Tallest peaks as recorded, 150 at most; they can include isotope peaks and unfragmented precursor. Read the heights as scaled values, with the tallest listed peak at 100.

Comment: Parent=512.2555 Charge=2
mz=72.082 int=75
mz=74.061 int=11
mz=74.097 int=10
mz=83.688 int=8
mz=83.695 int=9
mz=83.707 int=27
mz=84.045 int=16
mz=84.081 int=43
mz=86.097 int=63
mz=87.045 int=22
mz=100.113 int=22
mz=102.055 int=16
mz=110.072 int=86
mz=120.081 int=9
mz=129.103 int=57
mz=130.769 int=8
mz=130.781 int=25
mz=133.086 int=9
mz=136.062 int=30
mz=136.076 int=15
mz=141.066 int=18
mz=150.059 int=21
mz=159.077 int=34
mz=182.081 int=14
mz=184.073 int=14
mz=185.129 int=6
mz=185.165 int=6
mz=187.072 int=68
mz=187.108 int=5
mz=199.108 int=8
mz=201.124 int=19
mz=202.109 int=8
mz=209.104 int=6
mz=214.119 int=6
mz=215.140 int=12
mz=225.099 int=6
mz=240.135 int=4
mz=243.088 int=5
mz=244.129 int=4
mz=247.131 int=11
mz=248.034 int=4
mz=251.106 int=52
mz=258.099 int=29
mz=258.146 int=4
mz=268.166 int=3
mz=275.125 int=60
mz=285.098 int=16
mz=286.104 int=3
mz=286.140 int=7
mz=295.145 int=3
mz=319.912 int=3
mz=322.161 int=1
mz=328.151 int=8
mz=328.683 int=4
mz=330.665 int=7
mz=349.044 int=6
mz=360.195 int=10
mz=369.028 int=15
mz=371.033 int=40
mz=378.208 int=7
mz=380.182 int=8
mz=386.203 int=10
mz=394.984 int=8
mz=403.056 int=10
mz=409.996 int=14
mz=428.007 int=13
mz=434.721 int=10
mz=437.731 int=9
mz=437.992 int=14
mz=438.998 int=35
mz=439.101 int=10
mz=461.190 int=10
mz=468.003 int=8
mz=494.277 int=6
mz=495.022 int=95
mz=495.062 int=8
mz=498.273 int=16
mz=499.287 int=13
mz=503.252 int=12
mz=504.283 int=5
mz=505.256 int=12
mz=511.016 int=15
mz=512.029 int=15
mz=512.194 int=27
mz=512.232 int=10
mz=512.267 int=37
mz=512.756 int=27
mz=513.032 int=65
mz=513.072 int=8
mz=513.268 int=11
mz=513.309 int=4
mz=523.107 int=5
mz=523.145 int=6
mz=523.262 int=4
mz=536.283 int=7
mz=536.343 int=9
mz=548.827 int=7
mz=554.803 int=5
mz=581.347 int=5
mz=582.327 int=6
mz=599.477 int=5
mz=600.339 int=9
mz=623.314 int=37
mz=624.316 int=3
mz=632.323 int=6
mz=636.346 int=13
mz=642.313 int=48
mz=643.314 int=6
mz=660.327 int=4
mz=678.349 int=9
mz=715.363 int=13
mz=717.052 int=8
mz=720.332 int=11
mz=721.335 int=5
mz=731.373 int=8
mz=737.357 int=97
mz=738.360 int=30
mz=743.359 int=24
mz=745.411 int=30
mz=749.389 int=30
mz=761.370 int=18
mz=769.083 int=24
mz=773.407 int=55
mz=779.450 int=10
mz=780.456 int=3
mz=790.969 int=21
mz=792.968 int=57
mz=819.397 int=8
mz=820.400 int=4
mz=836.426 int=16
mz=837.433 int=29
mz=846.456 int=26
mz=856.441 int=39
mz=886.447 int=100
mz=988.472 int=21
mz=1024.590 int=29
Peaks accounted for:
  150.059 y1
  251.106 y2
  678.349 y6
  749.389 y7
  886.447 y8
  275.125 b2
  461.190 b4
  295.145 b5 2+
  660.327 b6
  330.665 b6 2+
  773.407 b7
  437.731 b8 2+
  731.373 y7-H2O
  434.721 y8-H2O 2+
  328.151 b3-H2O
  286.140 b5-H2O 2+
  642.313 b6-H2O
  856.441 b8-H2O
  247.131 a2
  632.323 a6
  745.411 a7
  503.252 precursor-H2O 2+
  386.203 int ADKA
  74.061 imm(T)
  84.081 imm(K-NH3)
  86.097 imm(L/I)
  110.072 imm(H)
  643.314 b6-H2O 13C
Top candidate: HHADKALTM, very strong, 99%
Formula: C43H70N14O13S
Monoisotopic mass: 1022.4967 Da
Matched intensity: 30%
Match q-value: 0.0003
Protein match: Triple functional domain protein (TRIO, O75962)
Observed mass: 1022.496 Da
Residues whose order the peaks leave open: none

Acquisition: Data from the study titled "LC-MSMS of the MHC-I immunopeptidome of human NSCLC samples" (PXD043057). Source species: Homo sapiens. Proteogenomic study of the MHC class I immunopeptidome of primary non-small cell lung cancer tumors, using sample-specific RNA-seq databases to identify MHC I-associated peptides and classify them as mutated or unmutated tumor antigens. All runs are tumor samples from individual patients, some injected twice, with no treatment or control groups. Recorded for this sample: material: lung tumor tissue; clinical group: non-small cell lung carcinoma; extract: MHC class I immunoprecipitation (W6/32), eluted peptides. Undigested sample; no protease applied. Instrument of acquisition: orbitrap.